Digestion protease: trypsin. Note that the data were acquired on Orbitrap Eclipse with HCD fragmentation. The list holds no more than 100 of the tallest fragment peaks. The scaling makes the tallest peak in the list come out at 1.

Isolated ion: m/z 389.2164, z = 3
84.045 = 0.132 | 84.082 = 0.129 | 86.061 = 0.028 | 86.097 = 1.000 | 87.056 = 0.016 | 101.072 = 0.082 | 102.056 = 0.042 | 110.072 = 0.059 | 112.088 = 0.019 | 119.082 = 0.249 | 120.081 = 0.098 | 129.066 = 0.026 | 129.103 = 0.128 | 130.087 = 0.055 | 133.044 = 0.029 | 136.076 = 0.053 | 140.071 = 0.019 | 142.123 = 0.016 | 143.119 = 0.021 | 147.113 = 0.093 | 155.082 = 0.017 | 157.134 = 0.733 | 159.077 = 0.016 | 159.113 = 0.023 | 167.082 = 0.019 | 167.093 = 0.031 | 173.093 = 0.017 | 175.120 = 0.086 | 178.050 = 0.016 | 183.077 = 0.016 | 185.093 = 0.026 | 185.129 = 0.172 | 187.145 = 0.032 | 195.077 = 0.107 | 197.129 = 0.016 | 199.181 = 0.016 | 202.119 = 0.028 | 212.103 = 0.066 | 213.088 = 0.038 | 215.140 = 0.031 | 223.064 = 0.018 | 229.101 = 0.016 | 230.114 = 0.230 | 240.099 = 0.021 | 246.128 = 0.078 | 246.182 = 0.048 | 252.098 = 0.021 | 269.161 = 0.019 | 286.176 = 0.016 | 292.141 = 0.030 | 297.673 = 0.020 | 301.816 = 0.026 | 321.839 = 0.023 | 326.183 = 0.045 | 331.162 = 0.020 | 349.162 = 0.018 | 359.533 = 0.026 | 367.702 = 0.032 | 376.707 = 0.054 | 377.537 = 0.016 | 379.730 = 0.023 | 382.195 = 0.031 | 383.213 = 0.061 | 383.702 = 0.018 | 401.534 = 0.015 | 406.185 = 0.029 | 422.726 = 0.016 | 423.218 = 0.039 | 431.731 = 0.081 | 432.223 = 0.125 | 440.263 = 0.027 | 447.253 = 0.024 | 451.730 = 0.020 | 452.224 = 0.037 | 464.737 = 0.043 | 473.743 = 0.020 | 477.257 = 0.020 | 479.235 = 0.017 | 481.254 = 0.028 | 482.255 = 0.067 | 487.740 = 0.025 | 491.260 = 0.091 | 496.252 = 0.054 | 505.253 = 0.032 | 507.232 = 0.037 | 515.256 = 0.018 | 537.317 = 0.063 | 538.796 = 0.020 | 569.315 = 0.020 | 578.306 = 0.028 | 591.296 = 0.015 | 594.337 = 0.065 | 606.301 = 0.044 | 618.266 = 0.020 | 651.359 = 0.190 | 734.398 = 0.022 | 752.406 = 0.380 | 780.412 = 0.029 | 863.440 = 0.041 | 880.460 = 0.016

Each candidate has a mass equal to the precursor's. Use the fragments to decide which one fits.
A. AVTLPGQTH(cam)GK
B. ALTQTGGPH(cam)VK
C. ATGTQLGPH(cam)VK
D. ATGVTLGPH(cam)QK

ALTQTGGPH(cam)VK, option B. Totals of matched b and y ions: 1 for A, 15 for B, 10 for C and 3 for D.

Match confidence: probable, 90%
Annotated peaks:
- immonium Q-NH3, 84.045
- immonium K-NH3, 84.082
- immonium L/I, 86.097
- immonium Q, 101.072
- immonium H, 110.072
- y1-H2O+, 129.103
- y1-NH3+, 130.087
- y1+, 147.113
- GP internal, 155.082
- a2+, 157.134
- TG internal, 159.077
- b2+, 185.129
- LT-CO internal, 187.145
- LT-H2O internal, 197.129
- TQ-CO internal, 202.119
- GGP internal, 212.103
- LT internal, 215.140
- TQ internal, 230.114
- y2+, 246.182
- y4++, 269.161
- b3+, 286.176
- PH(cam) internal, 292.141
- y5++, 297.673
- y6++, 326.183
- TQT internal, 331.162
- GPH(cam) internal, 349.162
- y7-H2O++, 367.702
- y7++, 376.707
- p-H2O+++, 383.213
- GGPH(cam) internal, 406.185
- y8-H2O++, 431.731
- y8-NH3++, 432.223
- y3+, 440.263
- b9-H2O++, 451.730
- b9-NH3++, 452.224
- y9-H2O++, 482.255
- y9++, 491.260
- y4+, 537.317
- y10-H2O++, 538.796
- y5+, 594.337
- y6+, 651.359
- y7-H2O+, 734.398
- y7+, 752.406
- y8-NH3+, 863.440
- y8+, 880.460